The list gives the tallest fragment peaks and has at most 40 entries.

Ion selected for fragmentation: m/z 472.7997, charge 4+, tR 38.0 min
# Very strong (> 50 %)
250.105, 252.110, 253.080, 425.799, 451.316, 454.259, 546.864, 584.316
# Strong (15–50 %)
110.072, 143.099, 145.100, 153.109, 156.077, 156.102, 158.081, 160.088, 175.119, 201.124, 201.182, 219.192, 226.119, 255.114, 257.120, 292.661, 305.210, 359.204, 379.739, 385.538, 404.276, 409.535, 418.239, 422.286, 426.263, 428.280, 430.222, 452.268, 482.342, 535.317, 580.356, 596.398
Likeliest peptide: (itraq8)-IK(itraq8)LEVIPQPSR
Estimated confidence: very high, 99%
PTMs: an iTRAQ 8-plex tag on the N-terminus and an iTRAQ 8-plex tag on K2
Formula: C72[13C]14H150N22[15N]2O22
Calculated monoisotopic mass: 1887.1767 Da
Precursor mass error: -3.7 ppm
Bond coverage: 7 of 10
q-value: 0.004
Source protein: Beta-1,3-glucan binding protein (C7M84_011250, A0A423T1V1)
Position in protein: 978-988
Precursor neutral mass: 1887.170 Da
Matched peaks: 175.12 [y1] | 359.20 [y3] | 584.32 [y5] | 292.66 [y5 2+] | 425.80 [b2 2+] | 482.34 [b3 2+] | 546.86 [b4 2+] | 596.40 [b5 2+] | 305.21 [tag ion]

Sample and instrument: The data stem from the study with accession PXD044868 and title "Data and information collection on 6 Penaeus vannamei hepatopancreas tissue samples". The biological source of the sample is Penaeus vannamei. Experimental condition: material: hepatopancreas; treatment: white spot syndrome virus infection; time: 12 h post infection. The sample was digested using trypsin. Note that the instrument was Q Exactive HF.